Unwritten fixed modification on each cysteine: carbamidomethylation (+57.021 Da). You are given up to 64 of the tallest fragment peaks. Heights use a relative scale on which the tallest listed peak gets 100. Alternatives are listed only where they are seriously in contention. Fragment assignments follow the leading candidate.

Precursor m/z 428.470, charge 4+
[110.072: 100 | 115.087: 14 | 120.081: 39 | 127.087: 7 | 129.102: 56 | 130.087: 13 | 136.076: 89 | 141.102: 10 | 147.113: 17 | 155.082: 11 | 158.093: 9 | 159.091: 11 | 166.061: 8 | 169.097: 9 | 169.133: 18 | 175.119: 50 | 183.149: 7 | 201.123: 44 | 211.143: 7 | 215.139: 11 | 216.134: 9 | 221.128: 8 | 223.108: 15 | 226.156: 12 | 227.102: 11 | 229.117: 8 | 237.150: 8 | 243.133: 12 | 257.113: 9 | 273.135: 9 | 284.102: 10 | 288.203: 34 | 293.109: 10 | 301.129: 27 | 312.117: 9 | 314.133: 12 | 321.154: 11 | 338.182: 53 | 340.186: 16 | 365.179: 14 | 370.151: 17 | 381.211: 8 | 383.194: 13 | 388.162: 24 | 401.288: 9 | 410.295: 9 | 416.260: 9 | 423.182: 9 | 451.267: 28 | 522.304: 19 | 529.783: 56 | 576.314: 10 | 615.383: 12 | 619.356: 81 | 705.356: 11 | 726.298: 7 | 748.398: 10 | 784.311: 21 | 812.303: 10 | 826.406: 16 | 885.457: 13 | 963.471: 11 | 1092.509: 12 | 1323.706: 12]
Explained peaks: 175.12 [y1 +R]; 338.18 [y2 +Y]; 451.27 [y3 +I]; 522.30 [y4 +A]; 619.36 [y5 +P]; 748.40 [y6 +E]; 885.46 [y7 +H]; 1323.71 [y11]; 388.16 [b3 +SYH]; 826.41 [b7]; 963.47 [b8 +H]; 1092.51 [b9 +E]; 158.09 [y1-NH3]; 321.15 [y2-NH3]; 370.15 [b3-H2O]; 223.11 [a2]; 141.10 [int PA-CO]; 169.10 [int PA]; 215.14 [int EI-CO]; 227.10 [int PE]; 243.13 [int EI]; 273.14 [int YH-CO]; 301.13 [int YH]; 340.19 [int PEI]; 576.31 [int PEIVH]; 705.36 [int PEIVHE]; 110.07 [imm. H]; 136.08 [imm. Y]
Candidate: SYHPEIVHEPAIYR
Chance of being right: 0.99
Modified residues: none | Elemental formula: C79H115N21O22 | Calculated mass: 1709.8526 Da | From protein: Cyanate hydratase (LOC100834419, I1I4L3) | Protein's organism: Brachypodium distachyon | Observed mass: 1709.851 Da | Order taken from the database: S1-H3, P4-V7

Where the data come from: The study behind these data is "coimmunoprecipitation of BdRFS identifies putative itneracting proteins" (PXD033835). Origin (species): Brachypodium distachyon. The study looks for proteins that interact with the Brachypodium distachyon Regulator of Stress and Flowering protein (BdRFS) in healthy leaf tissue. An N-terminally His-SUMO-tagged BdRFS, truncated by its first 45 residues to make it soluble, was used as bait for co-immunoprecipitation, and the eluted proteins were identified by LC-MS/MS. Sample conditions: material: leaf; health: healthy; extract: co-immunoprecipitation eluate, in-gel trypsin digest. Cleavage enzyme: trypsin. Which instrument? Q Exactive HF. Fragment peaks have been charge-reduced to 1+ wherever their charge could be determined.